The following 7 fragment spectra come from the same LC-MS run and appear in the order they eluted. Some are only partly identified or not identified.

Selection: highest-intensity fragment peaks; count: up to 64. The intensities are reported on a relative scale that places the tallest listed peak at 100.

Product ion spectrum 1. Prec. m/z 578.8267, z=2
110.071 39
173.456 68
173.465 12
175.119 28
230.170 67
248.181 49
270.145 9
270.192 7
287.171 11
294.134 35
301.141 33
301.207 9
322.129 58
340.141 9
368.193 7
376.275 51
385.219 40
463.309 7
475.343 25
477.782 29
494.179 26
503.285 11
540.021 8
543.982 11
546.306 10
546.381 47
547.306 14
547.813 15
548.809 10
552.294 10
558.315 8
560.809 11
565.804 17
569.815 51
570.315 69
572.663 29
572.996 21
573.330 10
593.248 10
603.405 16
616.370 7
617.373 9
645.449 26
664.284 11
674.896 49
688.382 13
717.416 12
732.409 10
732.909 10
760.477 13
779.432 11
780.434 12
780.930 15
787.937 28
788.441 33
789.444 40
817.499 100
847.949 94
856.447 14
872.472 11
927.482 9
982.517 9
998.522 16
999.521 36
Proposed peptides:
* [TMT6plex]-AAMITHQR | 0.98
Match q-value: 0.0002; Residues whose order the peaks leave open: A2-M3, H6-Q7
Explained peaks: {"y1": 175.119, "y7": 856.447, "b1": 301.207, "b3": 503.285, "b4": 616.370, "b5": 717.416, "precursor-18(2+)": 569.815, "precursor-17(2+)": 570.315, "Imm-H": 110.071, "cleaved tag": 230.170}

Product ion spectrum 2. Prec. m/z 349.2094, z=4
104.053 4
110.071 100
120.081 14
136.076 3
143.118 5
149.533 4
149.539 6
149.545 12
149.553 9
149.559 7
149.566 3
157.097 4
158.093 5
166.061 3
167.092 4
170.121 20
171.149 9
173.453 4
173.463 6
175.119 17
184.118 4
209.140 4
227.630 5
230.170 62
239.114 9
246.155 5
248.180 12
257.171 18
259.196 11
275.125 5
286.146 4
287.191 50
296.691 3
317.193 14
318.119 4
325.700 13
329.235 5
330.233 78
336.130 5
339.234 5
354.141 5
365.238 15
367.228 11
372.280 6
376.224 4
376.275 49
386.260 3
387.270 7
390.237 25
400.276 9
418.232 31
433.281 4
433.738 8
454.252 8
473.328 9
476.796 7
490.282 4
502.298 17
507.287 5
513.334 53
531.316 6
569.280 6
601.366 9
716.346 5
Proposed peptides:
* [TMT6plex]-GLMHVHNK[TMT6plex] | 0.75
* [TMT6plex]-GLMHVNHK[TMT6plex] | 0.15
Two adjacent residues could be the other way round.
Explained peaks (top candidate): {"y1": 376.275, "b1": 287.191, "b2": 400.276, "b3": 531.316, "a1": 259.196, "a2": 372.280, "Imm-M": 104.053, "Imm-H": 110.071, "cleaved tag": 230.170}

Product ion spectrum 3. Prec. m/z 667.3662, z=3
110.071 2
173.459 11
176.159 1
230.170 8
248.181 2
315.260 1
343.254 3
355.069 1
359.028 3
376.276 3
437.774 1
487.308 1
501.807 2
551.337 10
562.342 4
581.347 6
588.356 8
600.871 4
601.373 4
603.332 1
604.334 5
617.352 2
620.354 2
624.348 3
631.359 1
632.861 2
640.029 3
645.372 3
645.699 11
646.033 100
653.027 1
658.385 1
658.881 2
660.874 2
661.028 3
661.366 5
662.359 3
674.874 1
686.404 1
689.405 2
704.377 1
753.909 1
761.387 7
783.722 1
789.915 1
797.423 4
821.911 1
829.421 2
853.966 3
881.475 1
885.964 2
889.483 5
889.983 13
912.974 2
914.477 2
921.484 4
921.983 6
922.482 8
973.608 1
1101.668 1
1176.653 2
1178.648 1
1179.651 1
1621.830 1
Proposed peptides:
* [TMT6plex]-LSSEDK[TMT6plex]ETM[Oxidation]EK[TMT6plex] | 0.90
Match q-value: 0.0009; Residues whose order the peaks leave open: S2-D5, K6-E7, M9-E10
Explained peaks: {"y1": 376.276, "y6(2+)": 620.354, "y10(2+)": 829.421, "b1": 343.254, "b5": 761.387, "b7(2+)": 624.348, "b8(2+)": 674.874, "y2-18": 487.308, "y3-64": 588.356, "y4-64": 689.405, "y10-64(2+)": 797.423, "a1": 315.260, "precursor-64(3+)": 646.033, "precursor-18(3+)": 661.366, "cleaved tag": 230.170}

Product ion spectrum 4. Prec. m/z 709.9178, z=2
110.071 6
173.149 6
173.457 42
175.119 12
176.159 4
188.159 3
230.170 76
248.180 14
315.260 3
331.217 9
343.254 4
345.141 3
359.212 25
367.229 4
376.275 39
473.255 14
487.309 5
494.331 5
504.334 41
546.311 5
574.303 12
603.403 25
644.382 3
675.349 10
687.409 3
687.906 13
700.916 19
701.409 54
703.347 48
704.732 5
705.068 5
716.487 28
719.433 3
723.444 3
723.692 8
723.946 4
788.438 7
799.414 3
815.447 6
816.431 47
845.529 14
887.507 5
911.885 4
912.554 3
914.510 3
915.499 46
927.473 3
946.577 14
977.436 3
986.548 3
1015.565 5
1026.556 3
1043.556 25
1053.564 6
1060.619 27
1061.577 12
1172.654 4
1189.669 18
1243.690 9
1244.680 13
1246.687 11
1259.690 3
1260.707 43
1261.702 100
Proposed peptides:
* [TMT6plex]-ENTELVQK[TMT6plex] | 0.99
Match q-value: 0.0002; Residues whose order the peaks leave open: none
Explained peaks: {"y1": 376.275, "y2": 504.334, "y3": 603.403, "y4": 716.487, "y5": 845.529, "y6": 946.577, "y7": 1060.619, "b1": 359.212, "b2": 473.255, "b3": 574.303, "b4": 703.347, "b5": 816.431, "b6": 915.499, "b7": 1043.556, "y2-17": 487.309, "a1": 331.217, "a3": 546.311, "a4": 675.349, "a5": 788.438, "a6": 887.507, "a7": 1015.565, "precursor-18(2+)": 700.916, "precursor-17(2+)": 701.409, "int. NTE": 345.141, "cleaved tag": 230.170}

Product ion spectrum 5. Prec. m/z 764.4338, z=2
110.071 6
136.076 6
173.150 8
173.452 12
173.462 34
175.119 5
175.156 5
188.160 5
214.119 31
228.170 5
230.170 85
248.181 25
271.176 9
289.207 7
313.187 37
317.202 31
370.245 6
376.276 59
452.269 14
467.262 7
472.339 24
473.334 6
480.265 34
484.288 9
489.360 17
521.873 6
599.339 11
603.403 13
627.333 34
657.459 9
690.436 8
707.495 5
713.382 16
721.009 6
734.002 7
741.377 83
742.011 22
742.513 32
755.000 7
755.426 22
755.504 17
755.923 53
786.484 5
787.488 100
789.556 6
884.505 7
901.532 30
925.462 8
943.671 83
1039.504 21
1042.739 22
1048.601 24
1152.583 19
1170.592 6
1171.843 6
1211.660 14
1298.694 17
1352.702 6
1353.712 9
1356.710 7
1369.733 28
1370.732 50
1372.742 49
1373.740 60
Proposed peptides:
* [TMT6plex]-SYFNPSNIK[TMT6plex] | 0.99
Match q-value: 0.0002; Residues whose order the peaks leave open: none
Explained peaks: {"y1": 376.276, "y2": 489.360, "y3": 603.403, "y4": 690.436, "y5": 787.488, "y6": 901.532, "y7": 1048.601, "y8": 1211.660, "b1": 317.202, "b2": 480.265, "b3": 627.333, "b4": 741.377, "b6": 925.462, "b7": 1039.504, "b8": 1152.583, "y6-17": 884.505, "a1": 289.207, "a2": 452.269, "a3": 599.339, "a4": 713.382, "precursor-18(2+)": 755.426, "precursor-17(2+)": 755.923, "Imm-Y": 136.076, "cleaved tag": 230.170}

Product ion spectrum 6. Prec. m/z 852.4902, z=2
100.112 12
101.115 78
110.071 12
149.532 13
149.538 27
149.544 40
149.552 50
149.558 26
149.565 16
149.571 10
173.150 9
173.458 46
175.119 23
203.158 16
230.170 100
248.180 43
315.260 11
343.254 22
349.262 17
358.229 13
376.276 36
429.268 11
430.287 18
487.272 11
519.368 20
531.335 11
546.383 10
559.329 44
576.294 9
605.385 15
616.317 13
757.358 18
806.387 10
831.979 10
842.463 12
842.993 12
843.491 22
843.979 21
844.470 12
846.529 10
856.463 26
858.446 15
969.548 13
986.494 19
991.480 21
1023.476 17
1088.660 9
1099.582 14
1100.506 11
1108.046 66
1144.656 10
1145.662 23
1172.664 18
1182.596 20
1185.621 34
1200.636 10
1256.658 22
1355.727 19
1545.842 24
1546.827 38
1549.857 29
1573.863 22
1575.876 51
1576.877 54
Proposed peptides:
* [TMT6plex]-EQELEQLTQK[TMT6plex] | 0.90
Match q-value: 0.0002; Residues whose order the peaks leave open: E1-Q2, L4-E5
Explained peaks: {"y1": 376.276, "y3": 605.385, "y5": 846.529, "y7": 1088.660, "b2": 487.272, "b3": 616.317, "b5": 858.446, "b6": 986.494, "b7": 1099.582, "b8": 1200.636, "precursor-18(2+)": 843.491, "precursor-17(2+)": 843.979, "cleaved tag": 230.170}

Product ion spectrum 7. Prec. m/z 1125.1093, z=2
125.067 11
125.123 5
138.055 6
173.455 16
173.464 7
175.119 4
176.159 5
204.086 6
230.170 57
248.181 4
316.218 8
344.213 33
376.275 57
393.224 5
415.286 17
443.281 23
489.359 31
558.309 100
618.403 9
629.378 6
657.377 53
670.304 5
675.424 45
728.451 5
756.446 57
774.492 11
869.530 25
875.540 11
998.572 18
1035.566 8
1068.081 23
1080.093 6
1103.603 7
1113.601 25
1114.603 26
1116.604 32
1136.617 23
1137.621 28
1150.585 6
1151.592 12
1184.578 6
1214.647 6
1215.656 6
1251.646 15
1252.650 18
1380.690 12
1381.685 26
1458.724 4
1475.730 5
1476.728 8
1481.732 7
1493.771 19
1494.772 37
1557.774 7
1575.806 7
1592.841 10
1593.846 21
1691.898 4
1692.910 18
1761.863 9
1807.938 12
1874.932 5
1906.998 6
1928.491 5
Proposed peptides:
* [TMT6plex]-NVDVVLEDTC[Carbamidomethyl]TVGEIK[TMT6plex] | 0.99
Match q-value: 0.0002; Residues whose order the peaks leave open: none
Explained peaks: {"y1": 376.275, "y2": 489.359, "y3": 618.403, "y4": 675.424, "y5": 774.492, "y6": 875.540, "y7": 1035.566, "y8": 1136.617, "y9": 1251.646, "y10": 1380.690, "y11": 1493.771, "y12": 1592.841, "y13": 1691.898, "b1": 344.213, "b2": 443.281, "b3": 558.309, "b4": 657.377, "b5": 756.446, "b6": 869.530, "b7": 998.572, "b8": 1113.601, "b9": 1214.647, "b11": 1475.730, "y12-17": 1575.806, "b12-17": 1557.774, "a1": 316.218, "a2": 415.286, "a4": 629.378, "a5": 728.451, "precursor-17(2+)": 1116.604, "cleaved tag": 230.170, "b8 isotope": 1114.603, "y8 isotope": 1137.621, "b9 isotope": 1215.656, "y9 isotope": 1252.650, "b11 isotope": 1476.728}

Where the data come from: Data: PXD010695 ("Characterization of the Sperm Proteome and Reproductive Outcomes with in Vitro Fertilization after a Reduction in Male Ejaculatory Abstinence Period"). Sample origin: Homo sapiens. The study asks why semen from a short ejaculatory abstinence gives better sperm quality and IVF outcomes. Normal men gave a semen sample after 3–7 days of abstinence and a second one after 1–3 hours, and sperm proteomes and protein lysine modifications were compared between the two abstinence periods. Conditions of this sample: material: sperm from semen; clinical group: normal. The protease used was trypsin. Measured on Orbitrap Fusion (HCD).